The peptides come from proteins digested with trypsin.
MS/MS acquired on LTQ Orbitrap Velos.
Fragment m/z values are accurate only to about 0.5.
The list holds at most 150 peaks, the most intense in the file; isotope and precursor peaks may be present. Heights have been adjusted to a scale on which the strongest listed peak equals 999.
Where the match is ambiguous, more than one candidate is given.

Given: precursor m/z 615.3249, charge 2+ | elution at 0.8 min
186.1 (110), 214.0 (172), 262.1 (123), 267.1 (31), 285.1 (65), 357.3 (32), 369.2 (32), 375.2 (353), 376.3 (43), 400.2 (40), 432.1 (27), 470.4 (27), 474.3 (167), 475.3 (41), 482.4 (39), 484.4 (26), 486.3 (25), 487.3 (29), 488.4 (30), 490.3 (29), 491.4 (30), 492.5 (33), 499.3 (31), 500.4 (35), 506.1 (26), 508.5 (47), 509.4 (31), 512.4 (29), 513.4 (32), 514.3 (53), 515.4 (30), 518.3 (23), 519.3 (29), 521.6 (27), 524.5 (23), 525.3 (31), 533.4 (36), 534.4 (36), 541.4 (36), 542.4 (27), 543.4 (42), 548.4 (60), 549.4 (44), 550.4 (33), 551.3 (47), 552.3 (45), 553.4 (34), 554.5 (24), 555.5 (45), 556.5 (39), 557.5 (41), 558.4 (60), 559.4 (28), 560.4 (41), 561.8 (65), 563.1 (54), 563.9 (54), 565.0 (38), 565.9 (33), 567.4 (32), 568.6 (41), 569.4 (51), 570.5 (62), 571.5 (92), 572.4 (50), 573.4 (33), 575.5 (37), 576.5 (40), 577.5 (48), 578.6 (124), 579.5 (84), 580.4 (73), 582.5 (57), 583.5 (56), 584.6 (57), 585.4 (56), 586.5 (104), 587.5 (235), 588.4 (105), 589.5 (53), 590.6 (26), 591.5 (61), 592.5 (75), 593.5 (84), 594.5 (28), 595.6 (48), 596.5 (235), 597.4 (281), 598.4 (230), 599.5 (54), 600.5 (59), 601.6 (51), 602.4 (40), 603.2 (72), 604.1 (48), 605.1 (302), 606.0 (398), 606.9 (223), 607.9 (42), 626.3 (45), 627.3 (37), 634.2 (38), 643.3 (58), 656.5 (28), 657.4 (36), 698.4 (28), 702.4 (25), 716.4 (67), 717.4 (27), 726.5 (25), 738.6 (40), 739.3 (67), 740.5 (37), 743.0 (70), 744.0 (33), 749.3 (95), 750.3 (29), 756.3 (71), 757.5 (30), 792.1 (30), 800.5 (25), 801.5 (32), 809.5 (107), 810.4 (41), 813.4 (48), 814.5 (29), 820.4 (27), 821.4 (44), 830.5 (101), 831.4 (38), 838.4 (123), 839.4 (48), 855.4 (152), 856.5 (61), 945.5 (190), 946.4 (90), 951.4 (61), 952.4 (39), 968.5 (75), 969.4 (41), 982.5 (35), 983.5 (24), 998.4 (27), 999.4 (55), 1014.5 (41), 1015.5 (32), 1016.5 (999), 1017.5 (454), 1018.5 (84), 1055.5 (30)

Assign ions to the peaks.
mz,ion
262.1,y(2)+ +SR
375.2,y(3)+ +L
474.3,y(4)+ +V
587.5,y(5)+ +L
716.4,y(6)+ +E
830.5,y(7)+ +N
945.5,y(8)+ +D
1016.5,y(9)+ +A
214.0,b(2)+ +NV
400.2,b(4)+ +AD
514.3,b(5)+ +N
643.3,b(6)+ +E
756.3,b(7)+ +L
855.4,b(8)+ +V
968.5,b(9)+ +L
1055.5,b(10)+ +S
569.4,y(5)-H2O+
698.4,y(6)-H2O+
267.1,b(3)-H2O+
739.3,b(7)-NH3+
838.4,b(8)-NH3+
186.1,a(2)+
606.0,parent-H2O++
376.3,y(3)+ M+1
475.3,y(4)+ M+1
588.4,y(5)+ M+1
717.4,y(6)+ M+1
740.5,b(7)-NH3+ M+1
757.5,b(7)+ M+1
831.4,y(7)+ M+1
839.4,b(8)-NH3+ M+1
856.5,b(8)+ M+1
946.4,y(8)+ M+1
969.4,b(9)+ M+1
1017.5,y(9)+ M+1

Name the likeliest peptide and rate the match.
1. NVADNELVLSR - high

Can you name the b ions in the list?
b2, b4, b5, b6, b7, b8, b9 and b10.

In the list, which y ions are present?
y2, y3, y4, y5, y6, y7, y8 and y9.